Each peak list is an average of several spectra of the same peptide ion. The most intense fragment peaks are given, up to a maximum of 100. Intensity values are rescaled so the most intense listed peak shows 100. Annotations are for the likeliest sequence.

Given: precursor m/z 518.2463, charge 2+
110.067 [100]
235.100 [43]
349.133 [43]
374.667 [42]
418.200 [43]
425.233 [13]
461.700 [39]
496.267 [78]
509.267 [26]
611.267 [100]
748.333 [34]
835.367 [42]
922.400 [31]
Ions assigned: [(374.667, "y6 2+"), (418.200, "y7 2+"), (461.700, "y8 2+"), (496.267, "y4"), (611.267, "y5"), (748.333, "y6"), (835.367, "y7"), (922.400, "y8")]
Likeliest peptide: LSSHDFSSR (confidence 99%)
PTMs: none; Molecular formula: C43H66N14O16; Monoisotopic mass: 1034.4781 Da; Explained intensity: 65%; Backbone bonds with an ion: 5 of 8; Source protein: Protein bassoon (Bsn, O88778); Protein positions: 3450-3458; Taxon: Rattus norvegicus

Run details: The sample is from Rattus norvegicus. Ion dissociation was performed by CID.